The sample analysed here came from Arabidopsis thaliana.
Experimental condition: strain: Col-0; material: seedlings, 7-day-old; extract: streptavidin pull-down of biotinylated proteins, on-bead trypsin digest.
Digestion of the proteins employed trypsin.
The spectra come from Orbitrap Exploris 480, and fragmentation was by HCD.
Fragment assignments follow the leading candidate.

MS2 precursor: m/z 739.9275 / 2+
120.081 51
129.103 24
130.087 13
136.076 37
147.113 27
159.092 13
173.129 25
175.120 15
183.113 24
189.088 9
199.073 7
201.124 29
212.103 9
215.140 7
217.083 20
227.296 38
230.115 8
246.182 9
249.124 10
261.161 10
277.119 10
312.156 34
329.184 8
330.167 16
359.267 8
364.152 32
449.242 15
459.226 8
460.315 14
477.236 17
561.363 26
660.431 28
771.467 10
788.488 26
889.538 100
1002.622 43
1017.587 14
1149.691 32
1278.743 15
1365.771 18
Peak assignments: 147.113 [y_1 +K] | 246.182 [y_2 +V] | 359.267 [y_3 +L] | 460.315 [y_4 +T] | 561.363 [y_5 +T] | 660.431 [y_6 +V] | 788.488 [y_7 +Q] | 889.538 [y_8 +T] | 1002.622 [y_9 +L] | 1149.691 [y_10 +F] | 1278.743 [y_11 +E] | 1365.771 [y_12 +S] | 201.124 [b_2 +IS] | 330.167 [b_3 +E] | 477.236 [b_4 +F] | 129.103 [y_1-H2O] | 130.087 [y_1-NH3] | 771.467 [y_7-NH3] | 183.113 [b_2-H2O] | 312.156 [b_3-H2O] | 459.226 [b_4-H2O] | 173.129 [a_2] | 449.242 [a_4] | 189.088 [internal-SE-CO] | 199.073 [internal-SE-H2O] | 212.103 [internal-TQ-H2O] | 215.140 [internal-LT] | 217.083 [internal-SE] | 230.115 [internal-TQ] | 249.124 [internal-EF-CO] | 261.161 [internal-FL] | 277.119 [internal-EF] | 329.184 [internal-TQV] | 364.152 [internal-SEF] | 120.081 [F immonium]
Proposed sequence: ISEFLTQVTTLVK
Estimated probability: 0.99
Matched intensity: 86%; Bonds covered: 12 of 12; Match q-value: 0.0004; Precursor neutral mass: 1477.840 Da